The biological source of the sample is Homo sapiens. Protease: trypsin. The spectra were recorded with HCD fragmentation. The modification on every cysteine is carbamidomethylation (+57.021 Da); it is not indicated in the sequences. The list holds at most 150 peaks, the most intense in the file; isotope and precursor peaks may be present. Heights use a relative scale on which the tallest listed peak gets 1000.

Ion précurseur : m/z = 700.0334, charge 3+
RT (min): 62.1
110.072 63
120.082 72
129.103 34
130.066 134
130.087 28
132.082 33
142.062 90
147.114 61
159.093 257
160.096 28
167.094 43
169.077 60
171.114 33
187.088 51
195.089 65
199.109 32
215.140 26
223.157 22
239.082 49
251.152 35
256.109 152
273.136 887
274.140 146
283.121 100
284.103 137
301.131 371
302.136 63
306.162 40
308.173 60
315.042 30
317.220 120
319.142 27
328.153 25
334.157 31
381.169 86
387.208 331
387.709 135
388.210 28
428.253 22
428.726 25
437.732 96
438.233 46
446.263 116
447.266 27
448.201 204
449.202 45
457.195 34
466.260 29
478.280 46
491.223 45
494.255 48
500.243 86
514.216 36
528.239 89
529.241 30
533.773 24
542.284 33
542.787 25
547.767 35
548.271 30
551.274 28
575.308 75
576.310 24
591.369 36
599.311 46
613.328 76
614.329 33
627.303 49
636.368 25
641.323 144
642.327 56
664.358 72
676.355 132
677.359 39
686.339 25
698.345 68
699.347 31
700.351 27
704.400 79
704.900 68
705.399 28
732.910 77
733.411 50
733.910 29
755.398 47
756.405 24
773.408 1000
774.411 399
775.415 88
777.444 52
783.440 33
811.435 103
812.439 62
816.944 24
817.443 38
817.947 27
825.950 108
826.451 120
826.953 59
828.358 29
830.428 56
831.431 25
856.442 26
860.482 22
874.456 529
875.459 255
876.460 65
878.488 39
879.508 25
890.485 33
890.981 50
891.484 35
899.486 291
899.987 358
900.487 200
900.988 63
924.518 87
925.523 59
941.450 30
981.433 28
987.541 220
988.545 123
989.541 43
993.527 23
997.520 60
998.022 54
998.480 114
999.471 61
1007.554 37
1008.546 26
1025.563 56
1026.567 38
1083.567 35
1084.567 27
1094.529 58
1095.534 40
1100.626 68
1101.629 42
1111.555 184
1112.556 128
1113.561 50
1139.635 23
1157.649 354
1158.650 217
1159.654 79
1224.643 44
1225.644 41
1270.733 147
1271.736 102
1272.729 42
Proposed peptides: {"NWFWGHLGLITPTEEGLK": "almost certain, 99%"}
Mods: none; Molecular formula: C100H144N24O26; Calculated monoisotopic mass: 2097.0684 Da; Mass error: +4.8 ppm; Bond coverage: 15 of 17; Source protein: Cytochrome P450 4F12 (CYP4F12, Q9HCS2); Location: 58-75; Order not shown by the fragments: N1-W2, G16-L17
Matched peaks: immonium H at 110.072 | immonium F at 120.082 | y1-H2O+ at 129.103 | y1-NH3+ at 130.087 | y1+ at 147.114 | immonium W at 159.093 | immonium W 13C at 160.096 | GH-CO internal at 167.094 | LG internal at 171.114 | GH internal at 195.089 | TP internal at 199.109 | IT internal at 215.140 | HL-CO internal at 223.157 | HL internal at 251.152 | a2+ at 273.136 | a2+ 13C at 274.140 | b2-H2O+ at 283.121 | b2-NH3+ at 284.103 | b2+ at 301.131 | b2+ 13C at 302.136 | WF-CO internal at 306.162 | GHL internal at 308.173 | y3+ at 317.220 | PTE internal at 328.153 | WF internal at 334.157 | WGH internal at 381.169 | y7++ at 387.208 | y7++ 13C at 387.709 | y7++ 13C2 at 388.210 | y4-H2O+ at 428.253 | y8-H2O++ at 428.726 | y8++ at 437.732 | y8++ 13C at 438.233 | y4+ at 446.263 | y4+ 13C at 447.266 | b3+ at 448.201 | b3+ 13C at 449.202 | PTEE internal at 457.195 | b8-NH3++ at 491.223 | WGHL internal at 494.255 | PTEEG internal at 514.216 | FWGH internal at 528.239 | FWGH internal 13C at 529.241 | b9-NH3++ at 547.767 | b9-NH3++ 13C at 548.271 | y5+ at 575.308 | y5+ 13C at 576.310 | PTEEGL internal at 627.303 | y6+ at 676.355 | y6+ 13C at 677.359 | y13++ at 704.400 | y13++ 13C at 704.900 | y13++ 13C2 at 705.399 | y14++ at 732.910 | y14++ 13C at 733.411 | y14++ 13C2 at 733.910 | y7-H2O+ at 755.398 | y7-H2O+ 13C at 756.405 | y7+ at 773.408 | y7+ 13C at 774.411 | y7+ 13C2 at 775.415 | y15-H2O++ at 816.944 | y15-NH3++ at 817.443 | y15-NH3++ 13C at 817.947 | y15++ at 825.950 | y15++ 13C at 826.451 | y15++ 13C2 at 826.953 | b6+ at 828.358 | y8-H2O+ at 856.442 | y8+ at 874.456 | y8+ 13C at 875.459 | y8+ 13C2 at 876.460 | y16-H2O++ at 890.485 | y16-H2O++ 13C at 890.981 | y16-H2O++ 13C2 at 891.484 | y16++ at 899.486 | y16++ 13C at 899.987 | y16++ 13C2 at 900.487 | y16++ 13C3 at 900.988 | b7+ at 941.450 | y9+ at 987.541 | y9+ 13C at 988.545 | y9+ 13C2 at 989.541 | b9-NH3+ at 1094.529 | b9-NH3+ 13C at 1095.534 | y10+ at 1100.626 | y10+ 13C at 1101.629 | b9+ at 1111.555 | b9+ 13C at 1112.556 | b9+ 13C2 at 1113.561 | y11-H2O+ at 1139.635 | y11+ at 1157.649 | y11+ 13C at 1158.650 | y11+ 13C2 at 1159.654 | b10+ at 1224.643 | b10+ 13C at 1225.644 | y12+ at 1270.733 | y12+ 13C at 1271.736 | y12+ 13C2 at 1272.729